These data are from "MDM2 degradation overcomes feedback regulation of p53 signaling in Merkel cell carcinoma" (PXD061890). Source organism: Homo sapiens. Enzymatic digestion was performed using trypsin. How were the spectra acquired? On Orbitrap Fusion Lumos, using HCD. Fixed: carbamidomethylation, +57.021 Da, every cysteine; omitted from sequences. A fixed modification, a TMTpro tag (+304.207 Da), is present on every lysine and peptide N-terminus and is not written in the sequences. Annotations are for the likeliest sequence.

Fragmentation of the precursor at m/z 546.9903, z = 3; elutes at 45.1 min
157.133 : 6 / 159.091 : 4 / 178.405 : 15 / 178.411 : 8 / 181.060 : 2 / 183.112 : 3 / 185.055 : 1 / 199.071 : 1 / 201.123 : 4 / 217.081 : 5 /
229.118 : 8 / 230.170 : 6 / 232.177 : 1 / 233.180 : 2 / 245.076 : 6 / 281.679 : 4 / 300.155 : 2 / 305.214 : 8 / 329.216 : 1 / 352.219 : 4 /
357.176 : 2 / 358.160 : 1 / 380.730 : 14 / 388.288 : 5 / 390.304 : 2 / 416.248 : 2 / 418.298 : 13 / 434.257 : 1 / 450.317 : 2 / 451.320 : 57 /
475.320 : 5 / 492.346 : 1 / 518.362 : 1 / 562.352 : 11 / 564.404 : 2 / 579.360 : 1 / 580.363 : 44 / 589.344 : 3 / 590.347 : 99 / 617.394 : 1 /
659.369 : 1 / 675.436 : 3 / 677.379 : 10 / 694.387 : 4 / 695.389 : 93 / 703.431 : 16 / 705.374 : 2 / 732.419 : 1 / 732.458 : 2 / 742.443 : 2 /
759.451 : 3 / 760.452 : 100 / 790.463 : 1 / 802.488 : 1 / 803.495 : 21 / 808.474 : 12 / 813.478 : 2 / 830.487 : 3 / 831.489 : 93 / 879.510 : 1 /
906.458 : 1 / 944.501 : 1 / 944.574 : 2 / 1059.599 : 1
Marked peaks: y1 at 451.320, y2 at 580.363, y3 at 695.389, y4 at 808.474, y5 at 879.510, b1 at 418.298, b2 at 475.320, b3 at 590.347, b4 at 703.431, b5 at 760.452, b6 at 831.489, b7 at 944.574, b8 at 1059.599, y2-H2O++ at 281.679, y3-H2O at 677.379, y4-H2O at 790.463, b5-H2O at 742.443, b6-H2O at 813.478, a1 at 390.304, a3 at 562.352, a4 at 675.436, a5 at 732.458, a6 at 803.495, int(DL-CO) at 201.123, int(DE-CO) at 217.081, int(DL) at 229.118, int(DE) at 245.076, int(AID) at 300.155, int(DLGA) at 357.176, int(IDE) at 358.160, intact tag at 305.214
Top candidate: LGDLGAIDEK, 99%
Matched intensity: 85%; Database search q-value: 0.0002; Protein match: Structural maintenance of chromosomes protein 4 (SMC4, Q9NTJ3); Residues: 619-628; Protein's organism: Homo sapiens; Precursor neutral mass: 1637.949 Da